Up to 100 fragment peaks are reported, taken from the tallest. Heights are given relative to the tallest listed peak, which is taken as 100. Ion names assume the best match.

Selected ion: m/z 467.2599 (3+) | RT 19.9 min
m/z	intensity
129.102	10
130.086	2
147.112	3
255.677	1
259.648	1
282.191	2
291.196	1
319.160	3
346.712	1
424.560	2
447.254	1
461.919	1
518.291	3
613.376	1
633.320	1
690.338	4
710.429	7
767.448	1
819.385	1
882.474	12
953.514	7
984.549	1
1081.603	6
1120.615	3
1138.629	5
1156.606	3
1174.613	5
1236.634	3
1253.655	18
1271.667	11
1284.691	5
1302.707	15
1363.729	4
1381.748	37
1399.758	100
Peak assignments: y1 at 147.112, y3 at 319.160, y4 at 447.254, y5 at 518.291, y5²⁺ at 259.648, y6 at 633.320, y7 at 690.338, y8 at 819.385, y11 at 1174.613, y12 at 1302.707, b4²⁺ at 255.677, b5²⁺ at 291.196, b6 at 710.429, b7 at 767.448, b8 at 882.474, b9 at 953.514, b10 at 1081.603, b11 at 1138.629, b12 at 1253.655, y1-H2O at 129.102, y1-NH3 at 130.086, y11-H2O at 1156.606, y12-H2O at 1284.691, b5-H2O²⁺ at 282.191, b6-H2O²⁺ at 346.712, b11-H2O at 1120.615, b12-NH3 at 1236.634, prec at 1399.758
ID: PKRKAEGDAKGDK (firm)
Monoisotopic mass: 1398.7579 Da
Explained intensity: 80%
Bond coverage: 11 of 12
Protein match: Non-histone chromosomal protein HMG-17 (HMGN2, P05204)
Position in protein: 2-14
Precursor neutral mass: 1398.758 Da

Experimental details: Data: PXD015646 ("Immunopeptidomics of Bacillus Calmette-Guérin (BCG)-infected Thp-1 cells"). Sample conditions: organism: Homo sapiens infected with Mycobacterium bovis BCG; strain: THP-1; material: macrophage-like cells (PMA-differentiated); treatment: infection with BCG-GFP; extract: HLA class I-bound peptides (W6/32 immunoprecipitation); fraction: pooled even HPLC fractions. Measurement was carried out with no protease digestion. For these measurements the instrument was Orbitrap Fusion Lumos.